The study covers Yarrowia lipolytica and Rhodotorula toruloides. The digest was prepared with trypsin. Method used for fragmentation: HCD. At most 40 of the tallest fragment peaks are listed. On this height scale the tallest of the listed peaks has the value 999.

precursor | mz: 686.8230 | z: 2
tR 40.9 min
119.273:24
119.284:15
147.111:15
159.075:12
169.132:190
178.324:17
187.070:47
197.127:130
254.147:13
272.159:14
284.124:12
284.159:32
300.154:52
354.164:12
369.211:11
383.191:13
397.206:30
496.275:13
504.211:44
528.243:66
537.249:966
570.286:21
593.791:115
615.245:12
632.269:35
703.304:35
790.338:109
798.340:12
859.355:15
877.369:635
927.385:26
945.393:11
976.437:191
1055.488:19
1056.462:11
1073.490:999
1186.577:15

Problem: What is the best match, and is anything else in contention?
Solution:
1. ADIPVSSAQC[+125.0477]EK	99%

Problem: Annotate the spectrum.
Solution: y_1 = 147.111, a_2 = 159.075, PV-CO internal = 169.132, b_2 = 187.070, PV internal = 197.127, a_3 = 272.159, PVS internal = 284.159, b_3 = 300.154, a_4 = 369.211, b_4 = 397.206, b_5 = 496.275, y_3 = 504.211, y_9-H2O^2+ = 528.243, y_9^2+ = 537.249, PVSSAQ internal = 570.286, y_10^2+ = 593.791, y_4-NH3 = 615.245, y_4 = 632.269, y_5 = 703.304, y_6 = 790.338, y_7-H2O = 859.355, y_7 = 877.369, y_8 = 976.437, y_9-H2O = 1055.488, y_9-NH3 = 1056.462, y_9 = 1073.490, y_10 = 1186.577

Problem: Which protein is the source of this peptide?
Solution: RHTO0S12e01244g1_1 (RHTO0S_12e01244g, A0A061BE62, Rhodotorula toruloides), residues 38 to 49 (shared; other genes: 1).

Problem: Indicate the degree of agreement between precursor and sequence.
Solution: Error in ppm: -1.9 (calculated m/z 686.8243).